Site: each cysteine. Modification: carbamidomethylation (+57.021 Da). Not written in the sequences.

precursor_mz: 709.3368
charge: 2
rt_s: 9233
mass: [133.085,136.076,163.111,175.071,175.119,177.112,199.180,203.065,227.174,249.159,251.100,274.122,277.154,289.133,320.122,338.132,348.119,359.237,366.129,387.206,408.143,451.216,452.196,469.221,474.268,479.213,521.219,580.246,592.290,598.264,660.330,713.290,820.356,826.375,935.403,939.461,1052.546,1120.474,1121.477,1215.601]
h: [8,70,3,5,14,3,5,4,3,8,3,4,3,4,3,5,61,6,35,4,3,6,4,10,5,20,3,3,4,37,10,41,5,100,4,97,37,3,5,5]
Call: DSYLILDEYMR (confidence 99%)
Formula: C63H96N14O21S
Calculated mass: 1416.6595 Da
Precursor mass error: -0.3 ppm
Explained intensity: 90%
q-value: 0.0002
Residues the ladder does not order: D1-S2, Y9-M10
Labelled peaks: 136.076 -> immonium Y; 175.071 -> a2; 175.119 -> y1; 199.180 -> LI-CO internal; 203.065 -> b2; 227.174 -> LI internal; 249.159 -> YL-CO internal; 251.100 -> SY internal; 277.154 -> YL internal; 289.133 -> y2-NH3; 338.132 -> a3; 348.119 -> b3-H2O; 366.129 -> b3; 451.216 -> a4; 452.196 -> y3-NH3; 469.221 -> y3; 479.213 -> b4; 521.219 -> LDEY internal; 580.246 -> y4-H2O; 592.290 -> b5; 598.264 -> y4; 713.290 -> y5; 826.375 -> y6; 939.461 -> y7; 1052.546 -> y8; 1215.601 -> y9
Another precursor seems to contribute: VFQCLLIEGENCGEDALR (3+), giving 359.237 -> y3; 474.268 -> y4; 660.330 -> y6; 820.356 -> y7; 1120.474 -> y10

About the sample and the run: The material is from Homo sapiens. Recorded for this sample: strain: HEK293T; material: cells; genotype: 3x-FLAG-viperin overexpression; treatment: anti-FLAG pull-down; extract: anti-FLAG immunoprecipitation. The digestion used trypsin. Fragment spectra were generated by HCD and measured on Orbitrap Fusion.